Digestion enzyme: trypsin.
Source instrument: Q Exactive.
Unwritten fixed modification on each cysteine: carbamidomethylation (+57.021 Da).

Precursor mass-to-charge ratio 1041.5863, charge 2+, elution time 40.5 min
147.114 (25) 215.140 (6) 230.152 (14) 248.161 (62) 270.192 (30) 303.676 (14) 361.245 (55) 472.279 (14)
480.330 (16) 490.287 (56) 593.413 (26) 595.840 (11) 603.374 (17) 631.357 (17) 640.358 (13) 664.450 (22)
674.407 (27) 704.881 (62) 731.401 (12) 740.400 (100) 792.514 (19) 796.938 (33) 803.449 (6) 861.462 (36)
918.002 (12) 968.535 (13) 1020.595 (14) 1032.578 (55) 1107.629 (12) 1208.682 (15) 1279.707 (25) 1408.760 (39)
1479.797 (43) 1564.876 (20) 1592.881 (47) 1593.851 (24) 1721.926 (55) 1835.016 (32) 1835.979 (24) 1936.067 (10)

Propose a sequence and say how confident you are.
RIPIIAGAGGNSTAEAIELTK
Est. probability: 0.99

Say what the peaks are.
y1 at 147.114, int LT at 215.140, y2-H2O at 230.152, y2 at 248.161, b2 at 270.192, y3 at 361.245, y4-H2O at 472.279, b4 at 480.330, y4 at 490.287, b5 at 593.413, b13-H2O^2 at 595.840, y5 at 603.374, b14-H2O^2 at 631.357, b14^2 at 640.358, b6 at 664.450, y6 at 674.407, b15^2 at 704.881, b16-H2O^2 at 731.401, b16^2 at 740.400, b8 at 792.514, b17^2 at 796.938, y7 at 803.449, b18^2 at 861.462, b19^2 at 918.002, b20^2 at 968.535, b11 at 1020.595, precursor-H2O^2 at 1032.578, b12 at 1107.629, b13 at 1208.682, b14 at 1279.707, b15 at 1408.760, b16 at 1479.797, a17 at 1564.876, b17 at 1592.881, b18 at 1721.926, b19 at 1835.016, b20 at 1936.067

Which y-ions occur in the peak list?
y1, y2, y3, y4, y5, y6 and y7.

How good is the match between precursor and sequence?
Against the calculated m/z of 1041.5813, the error is +4.8 ppm.